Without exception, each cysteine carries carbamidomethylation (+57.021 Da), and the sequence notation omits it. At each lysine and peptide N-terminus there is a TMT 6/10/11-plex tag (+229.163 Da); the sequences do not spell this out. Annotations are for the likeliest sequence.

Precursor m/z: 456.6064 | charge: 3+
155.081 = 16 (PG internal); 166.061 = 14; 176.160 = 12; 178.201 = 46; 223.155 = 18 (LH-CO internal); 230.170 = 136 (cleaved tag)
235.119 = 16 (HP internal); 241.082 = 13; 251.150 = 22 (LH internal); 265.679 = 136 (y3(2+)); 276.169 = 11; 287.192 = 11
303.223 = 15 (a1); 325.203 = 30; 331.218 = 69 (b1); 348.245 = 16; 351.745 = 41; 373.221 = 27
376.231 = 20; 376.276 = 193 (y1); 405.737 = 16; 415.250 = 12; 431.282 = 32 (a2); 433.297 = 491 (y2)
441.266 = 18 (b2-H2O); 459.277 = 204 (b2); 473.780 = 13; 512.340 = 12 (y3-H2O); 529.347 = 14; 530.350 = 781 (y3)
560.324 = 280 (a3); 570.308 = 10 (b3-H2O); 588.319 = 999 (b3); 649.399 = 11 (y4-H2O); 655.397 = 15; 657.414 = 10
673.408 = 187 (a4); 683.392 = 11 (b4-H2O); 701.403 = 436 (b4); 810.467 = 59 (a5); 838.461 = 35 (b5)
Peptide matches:
1. TQELHPGK, probability 99%
Elemental formula: C55[13C]8H104N14[15N]2O17 | Precursor mass error: -0.1 ppm | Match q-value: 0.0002 | Taxon: Mus musculus | Stretches of unproven order: none

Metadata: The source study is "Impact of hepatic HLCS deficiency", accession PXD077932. Sample origin: Mus musculus. Experimental condition: run type: fraction series; material: liver; genotype: Hlcs floxed; time: 24 h fasted; tmt mix: eGFP-injected control and iCre-injected Hlcs liver knockout; fraction: 13. Proteolytic enzyme: trypsin. Fragmentation was carried out by HCD, with Orbitrap Fusion Lumos as the instrument.